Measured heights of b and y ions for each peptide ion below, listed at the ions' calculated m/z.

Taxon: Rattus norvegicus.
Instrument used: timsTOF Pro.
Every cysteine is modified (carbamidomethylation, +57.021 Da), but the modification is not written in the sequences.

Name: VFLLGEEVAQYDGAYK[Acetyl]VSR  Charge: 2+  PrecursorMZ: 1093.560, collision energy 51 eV
247.144 669 b2
262.151 999 y2
360.228 701 b3
361.219 475 y3
473.312 282 b4
530.334 475 b5
531.325 822 y4
659.376 548 b6
694.388 814 y5
765.425 387 y6
788.419 580 b7
822.447 604 y7
887.487 491 b8
937.474 637 y8
958.524 878 b9
1086.583 274 b10
1100.537 854 y9
1228.596 250 y10
1249.646 145 b11
1299.633 298 y11
1364.673 370 b12
1398.701 153 y12
1527.744 193 y13

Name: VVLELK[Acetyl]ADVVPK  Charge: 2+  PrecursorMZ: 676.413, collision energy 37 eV
199.144 619 b2
244.166 530 y2
312.228 469 b3
343.234 347 y3
441.271 999 b4
442.302 380 y4
554.355 489 b5
557.329 320 y5
628.366 679 y6
795.497 489 b7
798.472 401 y7
910.524 476 b8
911.556 469 y8
1009.593 380 b9
1040.599 340 y9
1108.661 177 b10
1153.683 272 y10
1252.751 367 y11

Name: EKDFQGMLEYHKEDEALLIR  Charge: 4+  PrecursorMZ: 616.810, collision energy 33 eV
288.203 888 y2
401.287 999 y3
514.371 545 y4
543.811 949 y9++
648.299 605 b5
693.872 626 y11++
705.320 444 b6
714.451 676 y6
758.394 646 y12++
814.936 838 y13++
818.377 626 b13++
829.478 535 y7
836.361 525 b7
880.456 565 y14++
908.967 414 y15++
940.412 646 b15++
958.520 323 y8
975.931 545 b16++
1046.530 454 y17++
1086.615 101 y9